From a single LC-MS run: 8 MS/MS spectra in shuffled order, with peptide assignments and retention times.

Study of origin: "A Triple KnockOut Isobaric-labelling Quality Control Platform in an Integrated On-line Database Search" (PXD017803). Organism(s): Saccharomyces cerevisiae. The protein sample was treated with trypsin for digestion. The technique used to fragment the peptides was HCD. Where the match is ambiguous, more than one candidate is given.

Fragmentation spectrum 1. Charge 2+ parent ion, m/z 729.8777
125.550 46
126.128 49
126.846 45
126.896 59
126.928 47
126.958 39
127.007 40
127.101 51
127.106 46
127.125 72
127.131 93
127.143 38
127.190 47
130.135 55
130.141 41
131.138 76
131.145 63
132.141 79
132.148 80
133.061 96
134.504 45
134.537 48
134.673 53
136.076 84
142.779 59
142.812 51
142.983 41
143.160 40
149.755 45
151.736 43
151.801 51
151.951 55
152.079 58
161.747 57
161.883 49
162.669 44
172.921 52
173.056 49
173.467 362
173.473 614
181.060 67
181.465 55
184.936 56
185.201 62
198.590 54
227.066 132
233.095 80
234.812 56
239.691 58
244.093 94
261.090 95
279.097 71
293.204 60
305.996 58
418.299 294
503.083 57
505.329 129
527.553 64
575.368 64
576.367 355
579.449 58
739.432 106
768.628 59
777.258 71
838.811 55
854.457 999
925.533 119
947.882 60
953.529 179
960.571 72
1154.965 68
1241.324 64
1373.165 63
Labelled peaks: y1 at 133.06, b1 at 418.30, b2 at 505.33, b3 at 576.37, b4 at 739.43, b5 at 854.46, b6 at 953.53, y2-H2O at 244.09, a6 at 925.53, imm Y at 136.08
Best hit: (itraq8)-ISAYDVIMEN
Match confidence: 0.99
Recorded at 31.6 min

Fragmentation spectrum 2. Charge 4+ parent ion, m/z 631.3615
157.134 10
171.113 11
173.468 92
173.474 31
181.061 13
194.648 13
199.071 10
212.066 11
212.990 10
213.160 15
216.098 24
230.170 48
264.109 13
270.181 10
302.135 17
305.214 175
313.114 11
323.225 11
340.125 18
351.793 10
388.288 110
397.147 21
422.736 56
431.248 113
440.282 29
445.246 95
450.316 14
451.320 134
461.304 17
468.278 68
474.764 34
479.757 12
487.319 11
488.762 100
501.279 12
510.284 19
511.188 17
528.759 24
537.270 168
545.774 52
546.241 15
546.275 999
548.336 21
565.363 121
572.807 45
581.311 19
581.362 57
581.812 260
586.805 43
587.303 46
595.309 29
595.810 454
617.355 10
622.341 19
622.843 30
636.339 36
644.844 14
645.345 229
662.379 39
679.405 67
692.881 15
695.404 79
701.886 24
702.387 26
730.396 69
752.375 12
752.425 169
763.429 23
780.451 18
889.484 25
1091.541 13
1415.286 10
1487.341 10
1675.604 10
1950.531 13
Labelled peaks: y1 at 451.32, y2 at 565.36, y3 at 679.41, y4 at 780.45, b1 at 468.28, b2 at 581.36, b3 at 695.40, b4 at 752.43, b5 at 889.48, b5(2+) at 445.25, b6(2+) at 488.76, b7 at 1091.54, b7(2+) at 546.28, b8(2+) at 595.81, b9(2+) at 645.35, b10(2+) at 701.89, b11(2+) at 730.40, y2-NH3 at 548.34, y3-NH3 at 662.38, y4-NH3 at 763.43, b6-H2O(2+) at 479.76, b7-H2O(2+) at 537.27, b8-H2O(2+) at 586.81, b9-H2O(2+) at 636.34, b10-H2O(2+) at 692.88, a1 at 440.28, internal-LG at 171.11, internal-VL at 213.16, internal-TN at 216.10, internal-VLG at 270.18, internal-SDV at 302.14, internal-HSD at 340.13, internal-GHSD at 397.15, tag ion at 305.21, b8-H2O(2+) 13C at 587.30, b10(2+) 13C at 702.39
Best hit: (itraq8)-YINGHSDVVLGVLATNNK(itraq8)
Match confidence: 0.99
Recorded at 29.0 min

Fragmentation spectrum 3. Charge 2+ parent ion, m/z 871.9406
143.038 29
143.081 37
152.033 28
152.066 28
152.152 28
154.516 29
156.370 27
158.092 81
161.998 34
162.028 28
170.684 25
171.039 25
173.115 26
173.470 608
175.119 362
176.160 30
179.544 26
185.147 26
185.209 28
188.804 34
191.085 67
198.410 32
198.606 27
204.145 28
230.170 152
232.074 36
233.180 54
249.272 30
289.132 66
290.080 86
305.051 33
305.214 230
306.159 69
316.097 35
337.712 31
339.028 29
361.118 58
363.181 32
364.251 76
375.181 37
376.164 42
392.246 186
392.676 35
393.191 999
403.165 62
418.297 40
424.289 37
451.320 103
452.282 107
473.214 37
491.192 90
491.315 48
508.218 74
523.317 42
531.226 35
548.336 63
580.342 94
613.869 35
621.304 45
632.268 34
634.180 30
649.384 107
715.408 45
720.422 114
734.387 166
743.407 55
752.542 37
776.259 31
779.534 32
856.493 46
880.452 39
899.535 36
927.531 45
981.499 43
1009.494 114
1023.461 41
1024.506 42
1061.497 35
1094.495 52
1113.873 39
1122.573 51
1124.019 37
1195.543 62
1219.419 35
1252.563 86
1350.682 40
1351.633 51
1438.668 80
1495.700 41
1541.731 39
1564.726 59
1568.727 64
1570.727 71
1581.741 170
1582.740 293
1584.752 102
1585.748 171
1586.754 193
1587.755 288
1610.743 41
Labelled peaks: y1 at 175.12, y2 at 306.16, y3 at 393.19, y4 at 508.22, y5 at 621.30, y6 at 734.39, y8 at 1023.46, y9 at 1094.50, y10 at 1195.54, y11 at 1252.56, y12 at 1351.63, b1 at 392.25, b2 at 491.32, b3 at 548.34, b4 at 649.38, b5 at 720.42, b6 at 880.45, b7 at 1009.49, b8 at 1122.57, b10 at 1350.68, y1-NH3 at 158.09, y2-NH3 at 289.13, y3-H2O at 375.18, y3-NH3 at 376.16, y4-NH3 at 491.19, a1 at 364.25, a7 at 981.50, internal-AC(cam)E at 361.12, internal-C(cam)EI at 403.17, tag ion at 305.21
Best hit: (itraq8)-SVGTAC(cam)EIIDSMR
Match confidence: 0.99
Recorded at 25.1 min

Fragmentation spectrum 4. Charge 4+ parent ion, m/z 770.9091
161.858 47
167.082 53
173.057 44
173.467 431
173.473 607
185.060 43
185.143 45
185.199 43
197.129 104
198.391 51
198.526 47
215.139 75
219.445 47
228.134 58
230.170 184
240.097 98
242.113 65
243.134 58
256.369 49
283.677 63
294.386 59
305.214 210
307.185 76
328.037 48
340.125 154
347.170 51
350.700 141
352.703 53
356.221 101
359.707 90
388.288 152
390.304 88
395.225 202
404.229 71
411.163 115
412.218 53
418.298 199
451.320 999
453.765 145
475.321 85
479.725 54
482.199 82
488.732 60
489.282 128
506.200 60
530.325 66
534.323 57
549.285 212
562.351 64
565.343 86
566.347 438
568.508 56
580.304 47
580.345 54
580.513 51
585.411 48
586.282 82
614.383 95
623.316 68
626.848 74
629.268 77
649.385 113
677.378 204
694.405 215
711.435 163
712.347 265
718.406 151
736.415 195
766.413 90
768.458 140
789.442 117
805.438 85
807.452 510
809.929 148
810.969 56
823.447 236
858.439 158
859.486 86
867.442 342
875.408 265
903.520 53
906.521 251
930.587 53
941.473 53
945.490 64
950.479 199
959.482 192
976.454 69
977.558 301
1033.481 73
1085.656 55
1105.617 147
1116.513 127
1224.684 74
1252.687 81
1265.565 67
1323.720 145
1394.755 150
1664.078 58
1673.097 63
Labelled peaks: y1 at 451.32, y2 at 566.35, y2(2+) at 283.68, y3 at 694.41, y4 at 823.45, b1 at 418.30, b2 at 475.32, b3 at 562.35, b4 at 649.39, b5 at 736.42, b6 at 807.45, b7 at 906.52, b8 at 977.56, b9 at 1105.62, b10 at 1252.69, b11 at 1323.72, b12 at 1394.76, b13(2+) at 766.41, b14(2+) at 809.93, b15(2+) at 867.44, b17(2+) at 959.48, y3-NH3 at 677.38, y4-H2O at 805.44, b5-H2O at 718.41, b6-H2O at 789.44, b15-H2O(2+) at 858.44, b17-H2O(2+) at 950.48, a1 at 390.30, a10 at 1224.68, internal-IE-CO at 215.14, internal-VQ at 228.13, internal-IE at 243.13, internal-HSD at 340.13, internal-AQF at 347.17, internal-AHSD at 411.16, internal-PSVQ at 412.22, tag ion at 305.21
Best hit: (itraq8)-IGSSSAVAQFAAHSDPSVQIEQDK(itraq8)
Match confidence: 0.99
Recorded at 26.3 min

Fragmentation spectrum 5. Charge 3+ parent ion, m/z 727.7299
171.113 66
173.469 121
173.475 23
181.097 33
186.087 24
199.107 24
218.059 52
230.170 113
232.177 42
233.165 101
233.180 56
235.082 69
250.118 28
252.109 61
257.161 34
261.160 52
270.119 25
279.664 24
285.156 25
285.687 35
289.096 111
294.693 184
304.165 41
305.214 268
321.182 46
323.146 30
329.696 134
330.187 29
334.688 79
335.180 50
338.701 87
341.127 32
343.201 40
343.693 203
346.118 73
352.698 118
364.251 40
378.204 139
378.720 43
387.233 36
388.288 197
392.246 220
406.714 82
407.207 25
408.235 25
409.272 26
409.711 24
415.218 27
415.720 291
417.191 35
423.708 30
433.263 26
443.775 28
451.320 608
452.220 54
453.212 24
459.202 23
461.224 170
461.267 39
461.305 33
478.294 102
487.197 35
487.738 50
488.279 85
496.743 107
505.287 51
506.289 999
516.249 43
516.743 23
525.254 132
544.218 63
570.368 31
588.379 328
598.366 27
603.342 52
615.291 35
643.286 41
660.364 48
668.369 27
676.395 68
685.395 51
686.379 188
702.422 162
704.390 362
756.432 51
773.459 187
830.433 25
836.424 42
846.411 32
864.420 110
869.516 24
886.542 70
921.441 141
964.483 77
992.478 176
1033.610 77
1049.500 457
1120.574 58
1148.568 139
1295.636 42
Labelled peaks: y1 at 451.32, y2 at 588.38, y2(2+) at 294.69, y3 at 702.42, y4 at 773.46, y4(2+) at 387.23, y5 at 886.54, y5(2+) at 443.78, y6 at 1033.61, b1 at 392.25, b2 at 506.29, b3 at 603.34, b4 at 704.39, b5 at 864.42, b6 at 921.44, b7 at 992.48, b8 at 1049.50, b9 at 1148.57, b10 at 1295.64, y2-H2O at 570.37, y3-NH3 at 685.40, y3-NH3(2+) at 343.20, y4-NH3 at 756.43, y4-NH3(2+) at 378.72, y5-NH3 at 869.52, b2-H2O at 488.28, b4-H2O at 686.38, b5-H2O at 846.41, a1 at 364.25, a2 at 478.29, a4 at 676.40, a5 at 836.42, a7 at 964.48, a9 at 1120.57, internal-PT-CO at 171.11, internal-PT-H2O at 181.10, internal-AN at 186.09, internal-PT at 199.11, internal-C(cam)G at 218.06, internal-FL-CO at 233.17, internal-NH at 252.11, internal-FL at 261.16, internal-GAGV at 285.16, internal-C(cam)GA at 289.10, internal-GVF at 304.17, internal-ANH at 323.15, internal-C(cam)GAG at 346.12, internal-PTC(cam)GA at 487.20, internal-PTC(cam)GAG at 544.22, tag ion at 305.21
Best hit: (itraq8)-SNPTC(cam)GAGVFLANHK(itraq8)
Match confidence: 0.99
Recorded at 14.2 min

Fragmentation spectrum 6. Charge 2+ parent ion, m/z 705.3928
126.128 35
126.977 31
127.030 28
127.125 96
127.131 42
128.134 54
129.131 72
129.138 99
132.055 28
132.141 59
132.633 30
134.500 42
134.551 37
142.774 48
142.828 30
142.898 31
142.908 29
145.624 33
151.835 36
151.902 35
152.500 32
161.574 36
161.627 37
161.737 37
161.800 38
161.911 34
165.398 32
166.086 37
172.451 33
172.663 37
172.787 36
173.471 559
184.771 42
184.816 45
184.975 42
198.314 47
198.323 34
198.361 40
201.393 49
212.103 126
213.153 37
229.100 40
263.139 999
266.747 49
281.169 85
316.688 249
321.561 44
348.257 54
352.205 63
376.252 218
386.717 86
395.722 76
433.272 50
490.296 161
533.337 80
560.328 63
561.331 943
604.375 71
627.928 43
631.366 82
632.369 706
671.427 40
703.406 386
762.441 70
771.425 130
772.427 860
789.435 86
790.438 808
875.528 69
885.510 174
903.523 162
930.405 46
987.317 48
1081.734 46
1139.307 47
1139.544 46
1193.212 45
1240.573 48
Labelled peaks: y1 at 166.09, y2 at 263.14, b1 at 376.25, b2 at 433.27, b3 at 490.30, b4 at 561.33, b5 at 632.37, b6 at 703.41, b7 at 790.44, b8 at 903.52, b7-H2O at 772.43, b8-H2O at 885.51, a1 at 348.26, a4 at 533.34, a5 at 604.38, a7 at 762.44, a8 at 875.53, internal-MP at 229.10
Best hit: (itraq8)-AGGAAASLIMPF
Match confidence: 0.99
Recorded at 38.4 min

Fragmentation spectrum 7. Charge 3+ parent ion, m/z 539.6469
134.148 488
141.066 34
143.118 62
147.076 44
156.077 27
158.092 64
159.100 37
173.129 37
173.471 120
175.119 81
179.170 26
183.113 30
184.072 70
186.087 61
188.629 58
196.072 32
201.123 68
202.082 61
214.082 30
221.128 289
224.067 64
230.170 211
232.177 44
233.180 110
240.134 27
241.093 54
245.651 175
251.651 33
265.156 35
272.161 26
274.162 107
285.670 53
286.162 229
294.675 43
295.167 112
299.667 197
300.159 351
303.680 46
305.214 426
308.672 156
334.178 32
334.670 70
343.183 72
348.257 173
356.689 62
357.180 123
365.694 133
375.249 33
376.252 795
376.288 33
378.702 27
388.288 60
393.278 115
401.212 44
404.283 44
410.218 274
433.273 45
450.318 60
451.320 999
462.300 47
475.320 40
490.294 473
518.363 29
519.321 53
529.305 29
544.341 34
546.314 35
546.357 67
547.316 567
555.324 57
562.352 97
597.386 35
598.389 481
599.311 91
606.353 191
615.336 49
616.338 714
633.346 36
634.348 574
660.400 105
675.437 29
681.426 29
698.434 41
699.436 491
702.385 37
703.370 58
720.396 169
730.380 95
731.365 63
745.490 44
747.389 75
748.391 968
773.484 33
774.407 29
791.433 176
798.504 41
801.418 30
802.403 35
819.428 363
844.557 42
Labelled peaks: y1 at 451.32, y2 at 598.39, y3 at 699.44, y4 at 798.50, b1 at 376.25, b2 at 490.29, b3 at 547.32, b4 at 634.35, b5 at 748.39, b6 at 819.43, y3-H2O at 681.43, b3-H2O at 529.31, b4-H2O at 616.34, b5-H2O at 730.38, b5-NH3 at 731.37, b6-H2O at 801.42, b6-NH3 at 802.40, a1 at 348.26, a2 at 462.30, a3 at 519.32, a4 at 606.35, a5 at 720.40, a6 at 791.43, internal-NA-CO at 158.09, internal-VT-CO at 173.13, internal-VT-H2O at 183.11, internal-SN-H2O at 184.07, internal-NA at 186.09, internal-VT at 201.12, internal-SN at 202.08, internal-AVT at 272.16, tag ion at 305.21
Best hit: (itraq8)-ANGSNAVTFK(itraq8)
Match confidence: 0.99
Recorded at 9.2 min

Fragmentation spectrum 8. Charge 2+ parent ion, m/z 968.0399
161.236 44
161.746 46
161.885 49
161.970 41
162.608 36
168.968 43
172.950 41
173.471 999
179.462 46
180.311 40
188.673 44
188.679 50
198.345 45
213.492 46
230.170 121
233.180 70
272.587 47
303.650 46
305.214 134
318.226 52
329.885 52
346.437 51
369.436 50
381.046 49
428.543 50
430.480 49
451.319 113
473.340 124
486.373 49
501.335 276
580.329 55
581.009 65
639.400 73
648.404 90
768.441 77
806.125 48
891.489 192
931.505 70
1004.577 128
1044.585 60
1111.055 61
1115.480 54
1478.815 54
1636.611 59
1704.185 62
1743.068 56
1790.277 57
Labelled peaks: y1 at 451.32, y3 at 639.40, y4 at 768.44, y5 at 931.51, y6 at 1044.59, b2 at 501.34, b3 at 648.40, b5 at 891.49, b6 at 1004.58, a2 at 473.34, tag ion at 305.21
Best hit: (itraq8)-PVFQDLYESTK(itraq8)
Match confidence: 0.99
Recorded at 31.2 min